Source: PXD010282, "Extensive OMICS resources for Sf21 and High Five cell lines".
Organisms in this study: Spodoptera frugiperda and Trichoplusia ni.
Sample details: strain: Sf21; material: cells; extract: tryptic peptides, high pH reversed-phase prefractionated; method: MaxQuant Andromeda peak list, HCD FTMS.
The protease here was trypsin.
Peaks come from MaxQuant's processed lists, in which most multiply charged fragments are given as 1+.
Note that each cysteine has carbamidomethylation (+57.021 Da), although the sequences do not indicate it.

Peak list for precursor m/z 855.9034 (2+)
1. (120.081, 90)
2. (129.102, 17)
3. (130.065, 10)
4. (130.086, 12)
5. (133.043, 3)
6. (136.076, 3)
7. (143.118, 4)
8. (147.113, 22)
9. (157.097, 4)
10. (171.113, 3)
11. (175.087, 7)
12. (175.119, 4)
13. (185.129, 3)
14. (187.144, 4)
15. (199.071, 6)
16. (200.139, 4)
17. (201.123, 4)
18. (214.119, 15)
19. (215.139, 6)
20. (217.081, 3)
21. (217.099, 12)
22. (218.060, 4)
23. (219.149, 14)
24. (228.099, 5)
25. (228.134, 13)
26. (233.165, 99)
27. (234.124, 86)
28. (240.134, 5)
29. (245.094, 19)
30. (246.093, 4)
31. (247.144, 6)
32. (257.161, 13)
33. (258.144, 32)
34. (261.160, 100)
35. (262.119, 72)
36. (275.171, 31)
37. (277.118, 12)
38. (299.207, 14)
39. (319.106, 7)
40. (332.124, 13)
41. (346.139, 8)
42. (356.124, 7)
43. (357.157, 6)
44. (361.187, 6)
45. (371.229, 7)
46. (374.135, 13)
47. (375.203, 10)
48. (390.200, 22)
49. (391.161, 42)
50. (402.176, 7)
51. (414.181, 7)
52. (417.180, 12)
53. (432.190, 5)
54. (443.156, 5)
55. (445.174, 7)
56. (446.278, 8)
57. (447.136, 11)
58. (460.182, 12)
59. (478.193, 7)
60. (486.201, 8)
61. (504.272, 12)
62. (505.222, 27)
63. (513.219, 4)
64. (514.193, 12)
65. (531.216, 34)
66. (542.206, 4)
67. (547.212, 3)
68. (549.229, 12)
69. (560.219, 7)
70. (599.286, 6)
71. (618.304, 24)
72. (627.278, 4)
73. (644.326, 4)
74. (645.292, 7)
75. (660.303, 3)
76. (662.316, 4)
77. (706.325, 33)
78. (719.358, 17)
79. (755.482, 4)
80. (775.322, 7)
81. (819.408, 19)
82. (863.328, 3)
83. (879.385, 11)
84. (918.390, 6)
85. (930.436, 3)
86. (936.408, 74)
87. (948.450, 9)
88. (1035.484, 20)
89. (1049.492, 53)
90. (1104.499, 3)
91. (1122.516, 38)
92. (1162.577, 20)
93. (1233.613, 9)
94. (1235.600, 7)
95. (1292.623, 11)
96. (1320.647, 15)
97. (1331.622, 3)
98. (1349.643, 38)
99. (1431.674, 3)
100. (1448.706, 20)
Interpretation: NFESAILGCTLDDQK
Certainty: 99%
Not ruled out: none found
Modified residues: only the fixed ones
Theoretical neutral mass: 1709.7931 Da
Error: -0.5 ppm
Matched intensity: 55%
Cleavages seen: 13 of 14
Fragment ions: immonium F at 120.081, a2 at 234.124, y8 at 936.408, b2 at 262.119, y9 at 1049.492, b3 at 391.161, b5-H2O at 531.216, y2-NH3 at 258.144, y2 at 275.171, y4 at 505.222, y5 at 618.304, y3 at 390.200, y1 at 147.113, y10 at 1162.577, b2-NH3 at 245.094, y1-H2O at 129.102, y6 at 719.358, y12 at 1320.647, y2-H2O at 257.161, b3-NH3 at 374.135, FE internal at 277.118, b4-H2O at 460.182, y1-NH3 at 130.086, b5 at 549.229, y7 at 879.385, y11 at 1233.613, b4 at 478.193, b6-NH3 at 645.292, GCT internal at 319.106, ES-H2O internal at 199.071, TL internal at 215.139, y8-H2O at 918.390, LGCT internal at 432.190, b6 at 662.316, LG-CO internal at 143.118, GC internal at 218.060, TL-CO internal at 187.144, ES internal at 217.081, LG internal at 171.113, y13-H2O at 1431.674, AI internal at 185.129, immonium C(cam) at 133.043